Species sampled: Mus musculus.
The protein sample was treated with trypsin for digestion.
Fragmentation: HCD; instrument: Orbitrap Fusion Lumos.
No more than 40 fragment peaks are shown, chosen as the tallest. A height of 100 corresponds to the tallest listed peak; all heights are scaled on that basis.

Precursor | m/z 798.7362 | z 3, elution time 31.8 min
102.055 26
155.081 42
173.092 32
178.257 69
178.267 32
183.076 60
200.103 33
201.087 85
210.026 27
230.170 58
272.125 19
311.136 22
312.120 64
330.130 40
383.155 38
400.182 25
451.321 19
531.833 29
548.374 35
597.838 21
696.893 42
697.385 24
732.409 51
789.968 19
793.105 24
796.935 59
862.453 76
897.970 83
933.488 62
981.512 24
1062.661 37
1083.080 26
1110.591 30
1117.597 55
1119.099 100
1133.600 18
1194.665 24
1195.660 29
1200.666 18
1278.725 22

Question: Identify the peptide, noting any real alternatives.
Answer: EAEAQAAMEANSEGSLTRPK[+304.2071]
Assignment confidence: confident, 99%

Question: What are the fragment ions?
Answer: y1 451.321, y2 548.374, y7 1062.661, y7(2+) 531.833, y9 1278.725, y10(2+) 696.893, y11(2+) 732.409, y12(2+) 796.935, y13(2+) 862.453, y14(2+) 897.970, y15(2+) 933.488, b2 201.087, b3 330.130, b2-18 183.076, b3-18 312.120, b4-18 383.155, a1 102.055, a2 173.092, int(AQ) 200.103, int(AEA) 272.125, int(AEAQ) 400.182

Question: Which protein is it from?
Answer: Complexin-1 (Cplx1, P63040), residues 79 to 98.

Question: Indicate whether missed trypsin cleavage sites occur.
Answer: No, none.

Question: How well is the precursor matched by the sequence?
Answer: The computed m/z is 798.7345; the error is therefore +2.1 ppm.